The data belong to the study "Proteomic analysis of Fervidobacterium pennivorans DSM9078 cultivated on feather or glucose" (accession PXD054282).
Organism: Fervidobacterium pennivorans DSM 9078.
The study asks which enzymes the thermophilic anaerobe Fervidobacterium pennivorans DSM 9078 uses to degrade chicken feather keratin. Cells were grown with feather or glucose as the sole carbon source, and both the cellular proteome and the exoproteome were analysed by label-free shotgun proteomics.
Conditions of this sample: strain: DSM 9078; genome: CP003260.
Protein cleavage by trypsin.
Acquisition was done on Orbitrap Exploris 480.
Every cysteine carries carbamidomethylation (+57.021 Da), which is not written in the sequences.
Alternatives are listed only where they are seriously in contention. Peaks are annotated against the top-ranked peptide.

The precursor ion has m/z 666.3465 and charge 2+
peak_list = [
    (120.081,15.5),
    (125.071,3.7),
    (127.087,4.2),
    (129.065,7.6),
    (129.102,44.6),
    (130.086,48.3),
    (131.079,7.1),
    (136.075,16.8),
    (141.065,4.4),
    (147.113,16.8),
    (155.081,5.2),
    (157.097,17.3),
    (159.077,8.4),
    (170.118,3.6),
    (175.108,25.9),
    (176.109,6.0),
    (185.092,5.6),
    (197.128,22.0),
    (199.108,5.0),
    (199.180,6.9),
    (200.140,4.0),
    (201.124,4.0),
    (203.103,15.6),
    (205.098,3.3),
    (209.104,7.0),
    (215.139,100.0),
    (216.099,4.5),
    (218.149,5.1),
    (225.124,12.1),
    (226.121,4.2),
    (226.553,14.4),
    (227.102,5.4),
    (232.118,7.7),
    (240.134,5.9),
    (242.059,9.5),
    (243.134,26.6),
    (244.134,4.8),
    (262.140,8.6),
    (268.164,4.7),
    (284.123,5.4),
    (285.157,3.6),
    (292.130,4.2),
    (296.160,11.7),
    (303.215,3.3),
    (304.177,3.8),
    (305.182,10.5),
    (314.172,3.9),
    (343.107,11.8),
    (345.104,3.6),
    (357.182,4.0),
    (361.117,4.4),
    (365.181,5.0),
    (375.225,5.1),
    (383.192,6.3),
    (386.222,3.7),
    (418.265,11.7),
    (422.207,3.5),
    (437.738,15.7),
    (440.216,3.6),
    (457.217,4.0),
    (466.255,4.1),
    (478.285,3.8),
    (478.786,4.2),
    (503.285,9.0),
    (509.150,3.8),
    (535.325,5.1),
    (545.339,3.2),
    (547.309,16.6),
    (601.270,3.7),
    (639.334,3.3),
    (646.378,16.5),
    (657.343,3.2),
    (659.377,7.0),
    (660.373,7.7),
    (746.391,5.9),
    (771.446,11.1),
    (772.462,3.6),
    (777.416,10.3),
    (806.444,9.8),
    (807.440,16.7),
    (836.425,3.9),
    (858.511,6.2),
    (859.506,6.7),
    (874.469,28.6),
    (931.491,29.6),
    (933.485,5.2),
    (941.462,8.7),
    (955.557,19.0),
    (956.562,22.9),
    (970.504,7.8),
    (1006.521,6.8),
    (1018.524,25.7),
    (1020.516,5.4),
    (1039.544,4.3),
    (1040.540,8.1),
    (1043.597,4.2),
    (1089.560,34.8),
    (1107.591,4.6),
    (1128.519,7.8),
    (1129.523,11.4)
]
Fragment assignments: y1 +K (147.113); y2 +A (218.149); y3 +S (305.182); y4 +L (418.265); y5 +E (547.309); y6 +V (646.378); y7 +M (777.416); y8 +P (874.469); y8^2 (437.738); y9 +G (931.491); y10 +S (1018.524); y11 +A (1089.560); b2 +EI (243.134); b3 +A (314.172); y1-H2O (129.102); y1-NH3 (130.086); y2-H2O (200.140); y2-NH3 (201.124); b2-H2O (225.124); b3-H2O (296.160); b4-H2O (383.192); b5-H2O (440.216); a2 (215.139); precursor-H2O^2 (657.343); int. GP-CO (127.087); int. AS-H2O (141.065); int. GP (155.081); int. AS (159.077); int. ASG (216.099)
Ranked matches:
1. EIASGPMVELSAK	0.99
Modifications: none
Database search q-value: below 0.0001
Precursor neutral mass: 1330.678 Da
Peptide ends: one end was not made by the enzyme
Residues the ladder does not order: E1-I2